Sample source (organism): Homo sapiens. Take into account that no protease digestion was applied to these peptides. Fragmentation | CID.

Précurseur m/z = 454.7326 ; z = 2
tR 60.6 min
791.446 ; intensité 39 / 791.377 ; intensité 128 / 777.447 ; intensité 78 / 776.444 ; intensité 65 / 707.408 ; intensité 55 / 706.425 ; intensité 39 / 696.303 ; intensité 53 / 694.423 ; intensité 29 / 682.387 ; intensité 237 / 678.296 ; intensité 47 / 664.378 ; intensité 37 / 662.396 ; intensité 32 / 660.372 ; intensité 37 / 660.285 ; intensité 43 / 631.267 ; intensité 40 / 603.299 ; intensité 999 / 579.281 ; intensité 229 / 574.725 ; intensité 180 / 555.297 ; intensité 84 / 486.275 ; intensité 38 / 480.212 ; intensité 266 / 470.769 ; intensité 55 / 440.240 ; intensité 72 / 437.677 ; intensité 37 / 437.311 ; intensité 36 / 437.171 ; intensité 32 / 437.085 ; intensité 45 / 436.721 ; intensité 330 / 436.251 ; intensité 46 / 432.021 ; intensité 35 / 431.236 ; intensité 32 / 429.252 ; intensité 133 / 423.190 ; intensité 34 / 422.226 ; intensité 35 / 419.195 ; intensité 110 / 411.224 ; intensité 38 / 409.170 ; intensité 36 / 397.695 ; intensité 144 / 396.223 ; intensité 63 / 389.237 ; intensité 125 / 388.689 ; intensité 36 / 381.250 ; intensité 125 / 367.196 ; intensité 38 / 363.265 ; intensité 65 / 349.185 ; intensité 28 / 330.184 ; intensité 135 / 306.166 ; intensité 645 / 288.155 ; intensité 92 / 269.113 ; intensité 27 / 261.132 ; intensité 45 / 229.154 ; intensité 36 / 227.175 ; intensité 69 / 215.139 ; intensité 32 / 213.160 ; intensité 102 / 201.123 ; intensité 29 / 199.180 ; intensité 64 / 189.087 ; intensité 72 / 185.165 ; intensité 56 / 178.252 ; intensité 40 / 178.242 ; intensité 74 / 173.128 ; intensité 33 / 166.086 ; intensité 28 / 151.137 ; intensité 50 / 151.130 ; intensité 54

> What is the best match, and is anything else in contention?
LLCVGASVM(ox) (0.98)

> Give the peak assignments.
480.21 = y5; 579.28 = y6; 330.18 = b3; 429.25 = b4; 288.16 = y3-CH4SO; 227.18 = b2; 199.18 = a2; 486.28 = b5; 423.19 = y4; 201.12 = y2-CH4SO

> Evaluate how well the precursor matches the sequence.
Against the calculated m/z of 454.7326, the error is -0.1 ppm.

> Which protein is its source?
Serine incorporator 1 (SERINC1, Q9NRX5), residues 238 to 246.